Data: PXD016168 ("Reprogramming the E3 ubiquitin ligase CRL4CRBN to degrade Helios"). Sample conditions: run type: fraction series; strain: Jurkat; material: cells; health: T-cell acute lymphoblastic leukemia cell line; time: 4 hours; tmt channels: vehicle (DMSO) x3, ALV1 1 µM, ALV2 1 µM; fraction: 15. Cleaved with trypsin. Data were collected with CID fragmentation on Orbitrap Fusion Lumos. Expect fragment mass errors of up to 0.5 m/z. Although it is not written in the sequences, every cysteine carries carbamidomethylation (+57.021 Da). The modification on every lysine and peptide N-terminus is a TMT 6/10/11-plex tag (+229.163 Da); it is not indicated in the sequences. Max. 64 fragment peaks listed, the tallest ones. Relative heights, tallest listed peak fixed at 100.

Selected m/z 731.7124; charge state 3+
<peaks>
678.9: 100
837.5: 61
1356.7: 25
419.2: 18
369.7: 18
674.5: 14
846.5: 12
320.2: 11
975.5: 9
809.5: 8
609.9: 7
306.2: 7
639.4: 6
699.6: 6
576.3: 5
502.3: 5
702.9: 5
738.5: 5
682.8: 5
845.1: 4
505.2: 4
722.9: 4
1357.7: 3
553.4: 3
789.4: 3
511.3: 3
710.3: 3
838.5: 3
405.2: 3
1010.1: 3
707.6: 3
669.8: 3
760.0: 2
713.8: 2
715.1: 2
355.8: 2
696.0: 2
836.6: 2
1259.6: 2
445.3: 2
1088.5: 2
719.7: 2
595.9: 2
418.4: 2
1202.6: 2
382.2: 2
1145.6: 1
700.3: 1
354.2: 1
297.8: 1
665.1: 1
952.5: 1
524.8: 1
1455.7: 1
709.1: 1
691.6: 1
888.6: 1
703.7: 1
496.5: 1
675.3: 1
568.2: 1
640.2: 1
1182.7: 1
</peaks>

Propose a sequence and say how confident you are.
1) SQGHVVPGGGLEGGGVASQDR (confidence 99%)

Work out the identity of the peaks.
y15(2+): 678.9
b6: 837.5
y15: 1356.7
b6(2+): 419.2
b5(2+): 369.7
b12(2+): 674.5
y9 or y18(2+): 846.5
b4(2+): 320.2
y10: 975.5
b11(2+): 609.9
b4: 639.4
y5: 576.3
b3: 502.3
b13(2+): 702.9
b5: 738.5
b17(2+): 845.1
y4: 505.2
y15 iso1: 1357.7
b10(2+): 553.4
y8: 789.4
b6 iso1: 838.5
b20(2+): 1010.1
b15(2+): 760.0
y14: 1259.6
b2: 445.3
y13: 1202.6
y12: 1145.6
y16: 1455.7

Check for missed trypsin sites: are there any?
Count: 0.